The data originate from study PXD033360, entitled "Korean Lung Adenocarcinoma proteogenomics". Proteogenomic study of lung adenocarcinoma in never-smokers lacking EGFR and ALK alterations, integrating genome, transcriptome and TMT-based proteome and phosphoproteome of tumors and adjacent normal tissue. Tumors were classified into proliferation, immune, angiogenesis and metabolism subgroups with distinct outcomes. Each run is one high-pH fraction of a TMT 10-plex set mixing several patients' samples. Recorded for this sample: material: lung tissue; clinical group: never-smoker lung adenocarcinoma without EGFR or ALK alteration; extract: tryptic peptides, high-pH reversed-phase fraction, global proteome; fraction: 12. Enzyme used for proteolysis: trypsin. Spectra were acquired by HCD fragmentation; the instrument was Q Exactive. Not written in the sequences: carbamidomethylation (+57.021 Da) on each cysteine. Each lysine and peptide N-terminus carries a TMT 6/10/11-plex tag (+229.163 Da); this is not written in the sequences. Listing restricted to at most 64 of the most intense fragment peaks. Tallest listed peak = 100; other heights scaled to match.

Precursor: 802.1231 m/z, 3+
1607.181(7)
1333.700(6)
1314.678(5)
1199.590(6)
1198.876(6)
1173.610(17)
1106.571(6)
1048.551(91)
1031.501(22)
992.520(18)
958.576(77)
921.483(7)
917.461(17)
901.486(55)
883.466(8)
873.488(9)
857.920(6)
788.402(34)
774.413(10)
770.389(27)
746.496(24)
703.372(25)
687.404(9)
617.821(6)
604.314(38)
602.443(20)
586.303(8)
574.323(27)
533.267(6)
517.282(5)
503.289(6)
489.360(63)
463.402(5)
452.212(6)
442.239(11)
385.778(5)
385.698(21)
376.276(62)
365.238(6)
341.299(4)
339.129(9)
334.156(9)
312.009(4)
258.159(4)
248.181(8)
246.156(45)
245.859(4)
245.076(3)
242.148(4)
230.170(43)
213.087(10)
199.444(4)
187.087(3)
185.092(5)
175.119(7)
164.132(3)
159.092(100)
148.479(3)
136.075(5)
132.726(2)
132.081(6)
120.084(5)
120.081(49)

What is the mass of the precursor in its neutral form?
Mass (neutral) 2403.347 Da, computed as (m/z − 1.00728) × 3.

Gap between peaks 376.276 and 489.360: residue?
Spacing 113.084 -> leucine or isoleucine (L/I), residue mass 113.084.

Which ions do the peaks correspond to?
m/z 376.276: y1 +K
m/z 489.360: y2 +L
m/z 602.443: y3 +I
m/z 746.496: y5 +GS
m/z 958.576: y7 +PD
m/z 517.282: b3 +ASE
m/z 604.314: b4 +S
m/z 788.402: b6 +PS
m/z 901.486: b7 +I
m/z 1048.551: b8 +F
m/z 1333.700: b10 +WV
m/z 365.238: y5-NH3²⁺
m/z 586.303: b4-H2O
m/z 770.389: b6-H2O
m/z 883.466: b7-H2O
m/z 873.488: a7
m/z 185.092: SP internal
m/z 213.087: PD internal
m/z 334.156: FW internal
m/z 120.081: Imm-F
m/z 159.092: Imm-W
m/z 230.170: whole tag

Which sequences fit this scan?
1. ASESPSIFWVLPDGSILK, probability 99%